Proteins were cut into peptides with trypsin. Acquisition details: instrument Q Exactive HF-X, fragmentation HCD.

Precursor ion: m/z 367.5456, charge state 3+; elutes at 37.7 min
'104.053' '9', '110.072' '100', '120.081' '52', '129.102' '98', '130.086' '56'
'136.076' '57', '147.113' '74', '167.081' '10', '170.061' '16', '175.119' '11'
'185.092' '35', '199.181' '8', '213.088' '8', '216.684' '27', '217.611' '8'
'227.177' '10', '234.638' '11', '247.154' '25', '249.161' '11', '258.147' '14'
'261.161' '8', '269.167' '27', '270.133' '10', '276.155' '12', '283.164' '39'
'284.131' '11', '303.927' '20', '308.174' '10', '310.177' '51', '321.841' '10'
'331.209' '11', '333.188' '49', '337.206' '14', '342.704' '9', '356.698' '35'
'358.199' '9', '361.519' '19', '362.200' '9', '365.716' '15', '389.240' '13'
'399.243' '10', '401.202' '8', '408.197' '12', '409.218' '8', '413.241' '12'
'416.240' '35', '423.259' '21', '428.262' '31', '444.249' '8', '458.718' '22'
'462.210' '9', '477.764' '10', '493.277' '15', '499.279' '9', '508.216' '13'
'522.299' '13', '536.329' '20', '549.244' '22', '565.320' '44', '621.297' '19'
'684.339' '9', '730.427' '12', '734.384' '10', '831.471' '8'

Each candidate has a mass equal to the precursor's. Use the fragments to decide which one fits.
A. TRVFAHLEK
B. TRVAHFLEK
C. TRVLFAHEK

Option B: TRVAHFLEK. Ion types: b and y; matched: 6 for A, 9 for B and 4 for C.

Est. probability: 99%
Ion assignments:
  110.07 H immonium
  120.08 F immonium
  129.10 y1-H2O
  130.09 y1-NH3
  147.11 y1
  258.15 y2-H2O
  276.16 y2
  283.16 b5++
  308.17 VAH internal
  356.70 b6++
  389.24 y3
  413.24 b7++
  428.26 b4
  477.76 b8++
  565.32 b5